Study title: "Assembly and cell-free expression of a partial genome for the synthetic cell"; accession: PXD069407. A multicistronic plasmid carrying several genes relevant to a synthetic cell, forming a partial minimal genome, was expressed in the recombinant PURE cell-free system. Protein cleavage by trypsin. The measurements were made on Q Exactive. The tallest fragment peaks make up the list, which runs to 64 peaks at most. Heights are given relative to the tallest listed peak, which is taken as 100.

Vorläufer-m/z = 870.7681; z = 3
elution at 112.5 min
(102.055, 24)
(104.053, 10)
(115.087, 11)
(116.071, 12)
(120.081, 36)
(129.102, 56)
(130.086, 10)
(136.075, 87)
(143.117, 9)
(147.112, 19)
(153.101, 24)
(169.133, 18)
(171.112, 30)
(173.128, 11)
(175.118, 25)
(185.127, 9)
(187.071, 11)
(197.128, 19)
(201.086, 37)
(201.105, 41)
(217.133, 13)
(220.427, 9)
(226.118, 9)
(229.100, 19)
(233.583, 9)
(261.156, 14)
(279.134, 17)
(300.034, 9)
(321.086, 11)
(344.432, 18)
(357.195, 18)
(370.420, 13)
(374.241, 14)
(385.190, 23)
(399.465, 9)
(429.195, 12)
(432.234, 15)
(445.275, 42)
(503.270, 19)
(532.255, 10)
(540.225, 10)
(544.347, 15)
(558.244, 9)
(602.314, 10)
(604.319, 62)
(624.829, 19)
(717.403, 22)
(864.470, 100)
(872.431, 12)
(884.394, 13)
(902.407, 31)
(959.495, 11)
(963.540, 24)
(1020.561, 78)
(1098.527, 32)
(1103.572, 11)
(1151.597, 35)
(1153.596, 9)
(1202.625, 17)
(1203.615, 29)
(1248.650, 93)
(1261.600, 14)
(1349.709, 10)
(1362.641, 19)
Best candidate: LGEEETKDPVYTPMGVFITAWAR
Est. probability: 99%
Lower-ranked matches: none found
Mods: none; Chemical formula: C119H180N28O36S; Intensity explained: 67%; Backbone bonds with an ion: 16 of 22; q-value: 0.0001; Stretches of unproven order: L1-G2, T6-D8, P9-V10, W21-A22
Peak annotations:
* 864.47 = y7
* 1248.65 = y11
* 136.08 = imm(Y)
* 1020.56 = y9
* 604.32 = y5
* 201.11 = int. PM-CO
* 120.08 = imm(F)
* 1151.60 = y10
* 1098.53 = b10
* 902.41 = b8
* 171.11 = b2
* 175.12 = y1
* 963.54 = y8
* 153.10 = b2-H2O
* 102.06 = imm(E)
* 385.19 = b7-H2O++
* 717.40 = y6
* 624.83 = y11++
* 197.13 = int. PV
* 1362.64 = b12
* 229.10 = int. PM
* 503.27 = y4
* 169.13 = int. PV-CO
* 432.23 = y3
* 1261.60 = b11
* 884.39 = b8-H2O
* 429.20 = b4
* 187.07 = int. GE
* 1349.71 = y12
* 104.05 = imm(M)
* 540.23 = b5-H2O
* 532.26 = int. PMGVF
* 558.24 = b5
* 143.12 = a2